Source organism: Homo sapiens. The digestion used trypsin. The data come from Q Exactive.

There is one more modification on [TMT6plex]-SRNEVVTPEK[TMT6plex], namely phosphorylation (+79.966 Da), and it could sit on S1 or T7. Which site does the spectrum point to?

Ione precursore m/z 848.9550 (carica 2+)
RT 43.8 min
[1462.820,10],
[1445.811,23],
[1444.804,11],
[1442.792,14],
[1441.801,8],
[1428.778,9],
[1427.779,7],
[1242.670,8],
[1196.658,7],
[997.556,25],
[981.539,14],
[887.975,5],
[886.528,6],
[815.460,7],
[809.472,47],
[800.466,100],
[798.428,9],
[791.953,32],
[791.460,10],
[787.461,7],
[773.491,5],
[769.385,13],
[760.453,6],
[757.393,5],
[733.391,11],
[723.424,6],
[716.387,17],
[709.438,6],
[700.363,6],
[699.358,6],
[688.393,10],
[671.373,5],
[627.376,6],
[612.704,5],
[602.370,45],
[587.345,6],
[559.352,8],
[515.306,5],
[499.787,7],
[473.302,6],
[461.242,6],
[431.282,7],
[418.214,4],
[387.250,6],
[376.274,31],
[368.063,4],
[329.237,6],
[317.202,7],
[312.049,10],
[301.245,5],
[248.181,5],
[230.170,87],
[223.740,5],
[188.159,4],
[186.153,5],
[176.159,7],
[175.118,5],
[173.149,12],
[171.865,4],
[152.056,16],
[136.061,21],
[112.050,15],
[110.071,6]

It is T7, and not S1, that fits b1 at 317.202, b4 at 716.387 and b5 at 815.460. Modified at T7: [TMT6plex]-SRNEVVT[Phospho]PEK[TMT6plex].

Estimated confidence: 0.99
Ions assigned: 376.274 is y1 | 602.370 is y3 | 317.202 is b1 | 473.302 is b2 | 587.345 is b3 | 716.387 is b4 | 815.460 is b5 | 699.358 is b4-17 | 798.428 is b5-17 | 997.556 is b7-98 | 559.352 is a3 | 688.393 is a4 | 787.461 is a5 | 230.170 is cleaved tag